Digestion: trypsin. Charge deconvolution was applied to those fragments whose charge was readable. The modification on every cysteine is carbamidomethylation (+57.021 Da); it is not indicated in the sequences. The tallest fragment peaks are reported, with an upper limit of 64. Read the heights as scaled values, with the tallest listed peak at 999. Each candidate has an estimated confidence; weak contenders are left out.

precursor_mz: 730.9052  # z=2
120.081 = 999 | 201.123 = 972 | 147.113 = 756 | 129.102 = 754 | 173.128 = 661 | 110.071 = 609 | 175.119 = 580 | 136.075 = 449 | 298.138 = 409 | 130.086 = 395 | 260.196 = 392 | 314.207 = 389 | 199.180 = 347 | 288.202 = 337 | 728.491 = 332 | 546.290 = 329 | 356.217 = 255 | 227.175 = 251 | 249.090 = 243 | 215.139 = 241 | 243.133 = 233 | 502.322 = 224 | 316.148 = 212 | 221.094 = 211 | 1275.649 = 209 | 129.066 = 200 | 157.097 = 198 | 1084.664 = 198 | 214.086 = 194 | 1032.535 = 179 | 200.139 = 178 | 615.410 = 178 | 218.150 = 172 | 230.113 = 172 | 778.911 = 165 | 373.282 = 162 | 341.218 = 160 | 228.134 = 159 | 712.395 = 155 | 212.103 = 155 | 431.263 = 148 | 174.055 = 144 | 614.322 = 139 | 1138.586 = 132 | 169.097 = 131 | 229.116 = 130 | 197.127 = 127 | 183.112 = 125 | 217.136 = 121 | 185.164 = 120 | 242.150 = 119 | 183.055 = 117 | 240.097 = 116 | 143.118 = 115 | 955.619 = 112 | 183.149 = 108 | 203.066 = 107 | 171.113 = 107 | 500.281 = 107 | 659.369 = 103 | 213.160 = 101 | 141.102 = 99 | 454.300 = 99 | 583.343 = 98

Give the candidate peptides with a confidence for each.
1. M(+15.99)TQENILLEIIK | 99%

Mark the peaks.
y1-H2O at 129.102, y1-NH3 at 130.086, y1 at 147.113, a2 at 221.094, b2 at 249.090, y2 at 260.196, y3 at 373.282, y4 at 502.322, y5 at 615.410, y6 at 728.491, y8 at 955.619, y9 at 1084.664

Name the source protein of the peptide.
Uncharacterized protein LOC118268231 (LOC118268231, A0A9R0EJR1, Spodoptera frugiperda), residues 16 to 27; it is shared, with other genes numbering 1.